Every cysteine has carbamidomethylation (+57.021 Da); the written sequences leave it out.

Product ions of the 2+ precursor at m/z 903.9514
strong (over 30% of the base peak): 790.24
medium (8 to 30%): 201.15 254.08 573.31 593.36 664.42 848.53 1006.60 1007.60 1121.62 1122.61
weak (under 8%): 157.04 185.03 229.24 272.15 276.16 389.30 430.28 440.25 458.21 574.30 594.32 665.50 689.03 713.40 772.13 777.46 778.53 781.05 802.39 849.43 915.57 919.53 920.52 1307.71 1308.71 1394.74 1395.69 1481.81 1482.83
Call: EVPSSWDSAALAGFIEK, probability 99%
Elemental formula: C82H123N19O27; Mass error: +2.6 ppm; Bonds covered: 13 of 16; Measured neutral mass: 1805.888 Da
Fragment assignments: a2 = 201.15; b2 = 229.24; y2 = 276.16; y3 = 389.30; y5 = 593.36; y5+i = 594.32; y6 = 664.42; y6+i = 665.50; y13-18^2 = 689.03; y7 = 777.46; y7+i = 778.53; y15-18^2 = 781.05; y15^2 = 790.24; y8 = 848.53; y8+i = 849.43; y9 = 919.53; y9+i = 920.52; y10 = 1006.60; y10+i = 1007.60; y11 = 1121.62; y11+i = 1122.61; y12 = 1307.71; y12+i = 1308.71; y13 = 1394.74; y13+i = 1395.69; y14 = 1481.81; y14+i = 1482.83

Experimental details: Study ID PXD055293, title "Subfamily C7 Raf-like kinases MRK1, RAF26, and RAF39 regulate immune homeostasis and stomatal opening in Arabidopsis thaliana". The sample was obtained from Arabidopsis thaliana. Anti-GFP microbead immunoprecipitation of tagged baits; SDS-PAGE fractionation, in-gel trypsin digestion after DTT reduction and chloroacetamide alkylation; Orbitrap Fusion data-dependent acquisition with parallel CID and HCD fragmentation. Sample details: extract: anti-GFP immunoprecipitation. The protease here was trypsin. The experiment used Orbitrap Fusion as its mass spectrometer. Fragment m/z values are accurate only to about 0.5.